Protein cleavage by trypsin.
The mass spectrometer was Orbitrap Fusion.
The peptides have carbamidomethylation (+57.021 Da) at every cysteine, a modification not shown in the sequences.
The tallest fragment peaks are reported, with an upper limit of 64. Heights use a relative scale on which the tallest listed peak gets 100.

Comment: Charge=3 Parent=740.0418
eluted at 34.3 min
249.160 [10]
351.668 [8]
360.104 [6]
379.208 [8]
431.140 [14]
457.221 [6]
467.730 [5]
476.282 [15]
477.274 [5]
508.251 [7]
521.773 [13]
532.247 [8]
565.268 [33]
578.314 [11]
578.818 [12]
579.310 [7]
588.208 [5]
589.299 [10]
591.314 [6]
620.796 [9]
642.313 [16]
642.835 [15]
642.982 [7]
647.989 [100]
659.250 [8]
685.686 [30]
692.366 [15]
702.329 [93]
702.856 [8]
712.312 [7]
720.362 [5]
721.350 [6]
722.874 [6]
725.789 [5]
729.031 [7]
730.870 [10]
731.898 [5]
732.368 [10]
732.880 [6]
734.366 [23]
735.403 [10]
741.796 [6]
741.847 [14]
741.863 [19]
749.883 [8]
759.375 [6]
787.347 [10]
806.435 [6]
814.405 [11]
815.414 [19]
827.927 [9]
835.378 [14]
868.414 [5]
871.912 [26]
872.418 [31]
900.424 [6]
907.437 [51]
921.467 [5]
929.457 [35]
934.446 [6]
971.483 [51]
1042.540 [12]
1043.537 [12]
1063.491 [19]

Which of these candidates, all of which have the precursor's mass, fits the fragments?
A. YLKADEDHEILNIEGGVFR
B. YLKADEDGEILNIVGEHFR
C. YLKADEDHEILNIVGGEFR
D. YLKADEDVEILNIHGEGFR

D
Matched b and y ions by option: 11 for A, 10 for B, 13 for C and 25 for D.

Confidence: 0.99
Peak annotations: y3 +GFR (379.208); y4 +E (508.251); y5 +G (565.268); y6 +H (702.329); y6++ (351.668); y7 +I (815.414); y8 +N (929.457); y9 +L (1042.540); y9++ (521.773); y10++ +I (578.314); y11++ +E (642.835); y12++ +V (692.366); y13++ +D (749.883); y14++ +E (814.405); y15++ +D (871.912); y16++ +A (907.437); y17++ +K (971.483); y17+++ (647.989); y18+++ +L (685.686); b4 (476.282); b5 +D (591.314); b6 +E (720.362); b7 +D (835.378); b8 +V (934.446); b8++ (467.730); b9 +E (1063.491); b9++ (532.247); a2 (249.160); p-NH3+++ (734.366); internal DED (360.104); internal ADED (431.140); y10++ isotope (578.818); y15++ isotope (872.418); y9 isotope (1043.537)